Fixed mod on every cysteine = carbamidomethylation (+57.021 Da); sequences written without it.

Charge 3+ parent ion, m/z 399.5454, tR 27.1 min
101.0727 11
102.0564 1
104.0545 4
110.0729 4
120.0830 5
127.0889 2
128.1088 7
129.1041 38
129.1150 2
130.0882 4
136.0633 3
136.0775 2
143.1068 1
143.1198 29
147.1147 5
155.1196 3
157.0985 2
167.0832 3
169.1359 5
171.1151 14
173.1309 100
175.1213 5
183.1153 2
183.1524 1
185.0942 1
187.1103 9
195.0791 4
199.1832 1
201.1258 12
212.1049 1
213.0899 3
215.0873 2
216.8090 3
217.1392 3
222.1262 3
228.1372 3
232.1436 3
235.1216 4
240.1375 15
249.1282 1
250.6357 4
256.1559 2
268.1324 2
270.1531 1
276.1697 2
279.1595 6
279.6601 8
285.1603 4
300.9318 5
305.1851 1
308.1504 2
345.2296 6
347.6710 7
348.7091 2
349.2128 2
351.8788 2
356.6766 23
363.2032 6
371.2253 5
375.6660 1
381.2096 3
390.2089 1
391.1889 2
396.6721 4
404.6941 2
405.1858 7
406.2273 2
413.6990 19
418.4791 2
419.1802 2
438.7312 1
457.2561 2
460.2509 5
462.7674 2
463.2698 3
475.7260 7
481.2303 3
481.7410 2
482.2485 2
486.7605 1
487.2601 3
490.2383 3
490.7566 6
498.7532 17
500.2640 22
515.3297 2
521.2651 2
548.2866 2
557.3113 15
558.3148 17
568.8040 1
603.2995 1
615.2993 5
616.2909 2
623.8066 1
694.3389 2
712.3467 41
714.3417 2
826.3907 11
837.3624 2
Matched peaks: y1 = 175.1213, y2 = 276.1697, y3 = 363.2032, y4 = 500.2640, y4++ = 250.6357, y5++ = 308.1504, y6 = 712.3467, y6++ = 356.6766, y7 = 826.3907, y7++ = 413.6990, y9++ = 498.7532, y10++ = 548.2866, b2 = 201.1258, y4-H2O = 482.2485, y6-H2O = 694.3389, y6-H2O++ = 347.6710, y7-H2O++ = 404.6941, y7-NH3++ = 405.1858, y9-NH3++ = 490.2383, b2-H2O = 183.1153, b3-H2O = 240.1375, a2 = 173.1309, internal VG-CO = 129.1041, internal GL-CO = 143.1198, internal VG = 157.0985, internal GL = 171.1151, internal PD-CO = 185.0942, internal NP = 212.1049, internal PD = 213.0899, internal LN = 228.1372, internal GLN = 285.1603, imm H = 110.0729, imm R = 129.1150
Peptide matches:
#1 TVGLNPDHSTR	confident, 99%
Molecular formula: C49H81N17O18; Calculated monoisotopic mass: 1195.5945 Da; Error: +16.5 ppm; Share of listed intensity explained: 63%; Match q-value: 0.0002; Neutral mass: 1195.614 Da; Residues the ladder does not order: G3-L4

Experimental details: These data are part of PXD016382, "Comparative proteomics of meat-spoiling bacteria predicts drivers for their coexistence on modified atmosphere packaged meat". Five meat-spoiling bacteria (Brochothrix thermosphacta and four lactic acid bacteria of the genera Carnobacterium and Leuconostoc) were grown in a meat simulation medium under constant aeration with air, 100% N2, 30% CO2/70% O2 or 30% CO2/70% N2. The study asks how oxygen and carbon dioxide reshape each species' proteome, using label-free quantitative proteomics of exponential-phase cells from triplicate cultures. Digestion: trypsin. The spectra come from Q Exactive HF-X, and fragmentation was by HCD.